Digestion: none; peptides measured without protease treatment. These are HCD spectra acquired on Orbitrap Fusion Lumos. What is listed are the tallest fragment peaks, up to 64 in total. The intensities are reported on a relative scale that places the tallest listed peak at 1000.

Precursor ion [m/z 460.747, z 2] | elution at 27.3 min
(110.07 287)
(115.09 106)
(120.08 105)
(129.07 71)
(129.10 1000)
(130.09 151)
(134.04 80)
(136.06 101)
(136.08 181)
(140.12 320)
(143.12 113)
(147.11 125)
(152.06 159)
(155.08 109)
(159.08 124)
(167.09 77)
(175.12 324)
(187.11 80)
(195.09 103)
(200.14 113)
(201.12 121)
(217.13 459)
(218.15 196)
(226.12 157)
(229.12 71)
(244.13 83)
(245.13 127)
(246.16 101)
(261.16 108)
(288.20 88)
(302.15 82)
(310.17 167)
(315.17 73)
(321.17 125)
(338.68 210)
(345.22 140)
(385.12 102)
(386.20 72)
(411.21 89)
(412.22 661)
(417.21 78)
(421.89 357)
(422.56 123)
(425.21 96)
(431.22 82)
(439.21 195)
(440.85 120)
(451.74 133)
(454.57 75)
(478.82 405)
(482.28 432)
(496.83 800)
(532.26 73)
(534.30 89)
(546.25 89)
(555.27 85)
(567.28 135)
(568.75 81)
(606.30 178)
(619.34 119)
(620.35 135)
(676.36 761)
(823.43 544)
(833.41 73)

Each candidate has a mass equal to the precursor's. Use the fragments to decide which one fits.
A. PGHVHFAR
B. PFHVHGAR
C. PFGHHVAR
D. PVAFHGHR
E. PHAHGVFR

Answer: C, PFGHHVAR.

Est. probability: 99%
Assignments: y6 676.36 | y7++ 412.22 | y7 823.43 | a2 217.13 | y4 482.28 | y1 175.12 | Imm-H 110.07 | y6++ 338.68 | b4 439.21 | y5++ 310.17 | y3 345.22 | prec-H2O++ 451.74 | b2 245.13 | y5 619.34 | Imm-F 120.08 | y2 246.16 | a4 411.21 | internal GHHV 431.22 | b3 302.15